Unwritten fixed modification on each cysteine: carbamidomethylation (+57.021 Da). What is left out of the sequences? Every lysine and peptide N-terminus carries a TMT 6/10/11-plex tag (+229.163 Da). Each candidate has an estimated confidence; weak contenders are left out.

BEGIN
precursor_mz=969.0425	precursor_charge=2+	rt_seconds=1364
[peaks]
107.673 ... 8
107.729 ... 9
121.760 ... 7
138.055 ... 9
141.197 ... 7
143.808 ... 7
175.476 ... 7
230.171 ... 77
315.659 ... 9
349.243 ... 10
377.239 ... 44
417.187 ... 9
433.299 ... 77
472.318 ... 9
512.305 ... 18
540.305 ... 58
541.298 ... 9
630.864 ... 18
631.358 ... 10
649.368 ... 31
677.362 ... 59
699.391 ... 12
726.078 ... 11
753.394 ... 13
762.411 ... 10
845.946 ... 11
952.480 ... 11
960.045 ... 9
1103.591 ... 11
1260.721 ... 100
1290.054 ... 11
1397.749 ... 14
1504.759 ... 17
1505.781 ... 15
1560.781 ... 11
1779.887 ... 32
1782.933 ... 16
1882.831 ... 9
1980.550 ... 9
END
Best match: FYHPEKEDGK, probability 95%
Modified residues: only the fixed ones
Chemical formula: C81[13C]12H140N17[15N]3O24
Monoisotopic mass: 1936.0663 Da
Bond coverage: 5 of 9
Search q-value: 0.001
Order taken from the database: P4-K6, E7-D8, G9-K10
Assignments: 230.171 (tag ion), 349.243 (a_1), 377.239 (b_1), 433.299 (y_2), 512.305 (a_2), 540.305 (b_2), 630.864 (b_6^2), 649.368 (a_3), 677.362 (b_3), 699.391 (y_8^2), 960.045 (parent-H2O^2), 1260.721 (b_6)

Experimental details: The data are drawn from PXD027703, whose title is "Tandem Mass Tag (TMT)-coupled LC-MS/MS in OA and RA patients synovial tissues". The sample comes from Homo sapiens. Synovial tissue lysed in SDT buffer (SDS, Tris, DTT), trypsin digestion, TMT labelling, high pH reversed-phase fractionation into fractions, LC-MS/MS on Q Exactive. The enzyme used for digestion was trypsin. Spectra were acquired by HCD fragmentation; the instrument was Q Exactive.